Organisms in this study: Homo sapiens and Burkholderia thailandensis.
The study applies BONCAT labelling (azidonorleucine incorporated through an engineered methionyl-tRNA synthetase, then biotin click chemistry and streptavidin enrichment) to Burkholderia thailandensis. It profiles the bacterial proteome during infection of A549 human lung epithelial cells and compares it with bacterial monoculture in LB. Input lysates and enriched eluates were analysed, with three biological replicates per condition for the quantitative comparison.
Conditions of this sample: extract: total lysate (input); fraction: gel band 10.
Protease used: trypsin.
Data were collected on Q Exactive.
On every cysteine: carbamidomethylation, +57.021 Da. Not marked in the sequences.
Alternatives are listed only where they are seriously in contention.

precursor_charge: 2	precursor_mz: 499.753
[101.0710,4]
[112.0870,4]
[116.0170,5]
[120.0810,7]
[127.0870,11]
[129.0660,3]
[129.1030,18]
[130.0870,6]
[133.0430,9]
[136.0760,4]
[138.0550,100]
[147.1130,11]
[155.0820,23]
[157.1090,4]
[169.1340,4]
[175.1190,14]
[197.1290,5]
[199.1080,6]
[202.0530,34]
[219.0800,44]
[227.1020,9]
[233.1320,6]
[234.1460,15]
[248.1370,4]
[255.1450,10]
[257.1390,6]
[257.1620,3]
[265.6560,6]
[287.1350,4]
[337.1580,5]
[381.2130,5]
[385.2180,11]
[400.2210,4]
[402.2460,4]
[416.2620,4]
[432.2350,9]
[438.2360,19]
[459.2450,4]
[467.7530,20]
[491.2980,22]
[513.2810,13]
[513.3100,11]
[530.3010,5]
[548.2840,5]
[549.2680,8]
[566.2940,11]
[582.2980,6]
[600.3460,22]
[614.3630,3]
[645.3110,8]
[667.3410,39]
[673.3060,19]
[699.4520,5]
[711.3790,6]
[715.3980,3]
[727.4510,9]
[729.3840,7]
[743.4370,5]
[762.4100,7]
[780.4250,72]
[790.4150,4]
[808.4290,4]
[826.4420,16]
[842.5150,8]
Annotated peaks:
* 101.0710 = imm(Q)
* 120.0810 = imm(F)
* 129.1030 = y1-H2O
* 130.0870 = y1-NH3
* 147.1130 = y1
* 155.0820 = b2-CH4SO
* 219.0800 = b2
* 234.1460 = y2
* 287.1350 = int TQG
* 381.2130 = y3
* 400.2210 = int LTQG
* 438.2360 = y4
* 467.7530 = parent-CH4SO²⁺
* 548.2840 = y5-H2O
* 549.2680 = y5-NH3
* 566.2940 = y5
* 667.3410 = y6
* 762.4100 = y7-H2O
* 780.4250 = y7
Candidates, best first: {"AM[Oxidation]LTQGFSK": 0.99}
Intensity explained: 41%; Backbone bonds with an ion: 7 of 8; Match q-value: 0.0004; Species: Burkholderia thailandensis; Observed mass: 997.491 Da; Residues whose order the peaks leave open: A1-M2